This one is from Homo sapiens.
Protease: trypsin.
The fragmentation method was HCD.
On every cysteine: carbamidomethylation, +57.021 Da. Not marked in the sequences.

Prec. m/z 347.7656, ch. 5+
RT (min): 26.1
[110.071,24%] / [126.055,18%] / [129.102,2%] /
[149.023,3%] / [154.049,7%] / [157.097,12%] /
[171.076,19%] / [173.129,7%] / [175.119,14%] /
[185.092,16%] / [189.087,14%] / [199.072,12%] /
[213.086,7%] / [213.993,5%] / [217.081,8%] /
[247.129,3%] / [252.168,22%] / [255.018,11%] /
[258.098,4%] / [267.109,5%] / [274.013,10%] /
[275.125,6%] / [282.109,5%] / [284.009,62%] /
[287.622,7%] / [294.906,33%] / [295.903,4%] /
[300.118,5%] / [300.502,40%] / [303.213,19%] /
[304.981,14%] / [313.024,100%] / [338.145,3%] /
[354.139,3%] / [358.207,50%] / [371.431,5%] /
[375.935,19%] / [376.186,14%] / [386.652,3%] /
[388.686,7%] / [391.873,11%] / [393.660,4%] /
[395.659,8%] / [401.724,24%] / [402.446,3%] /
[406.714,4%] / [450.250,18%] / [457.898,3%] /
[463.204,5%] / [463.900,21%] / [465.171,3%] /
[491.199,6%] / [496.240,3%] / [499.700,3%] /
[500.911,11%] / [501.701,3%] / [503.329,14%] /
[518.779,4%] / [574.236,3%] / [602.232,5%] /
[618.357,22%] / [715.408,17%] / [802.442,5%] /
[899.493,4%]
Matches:
1. ESESEHHPSPDSIKR - 99%
Modifications: none; Elemental formula: C71H111N23O28; Calculated mass: 1733.7969 Da; Error: -3.0 ppm; Matched intensity: 50%; Backbone bonds with an ion: 11 of 14; Source protein: Serine-rich single-pass membrane protein 1 (SSMEM1, Q8WWF3); Protein positions: 164-178
Fragment annotation: 175.119 y1 +R; 303.213 y2 +K; 503.329 y4 +SI; 252.168 y4^2+; 618.357 y5 +D; 715.408 y6 +P; 358.207 y6^2+; 802.442 y7 +S; 401.724 y7^2+; 899.493 y8 +P; 450.250 y8^2+; 300.502 y8^3+; 518.779 y9^2+ +H; 391.873 y10^3+ +H; 463.900 y12^3+ +SE; 217.081 b2 +ES; 199.072 b2-18; 501.701 b9-18^2+; 189.087 a2; 157.097 internal PS-28; 185.092 internal PS; 213.086 internal PD; 247.129 internal HH-28; 267.109 internal EH; 275.125 internal HH; 282.109 internal SPD-18; 300.118 internal SPD; 354.139 internal SEH; 491.199 internal SEHH; 110.071 immonium H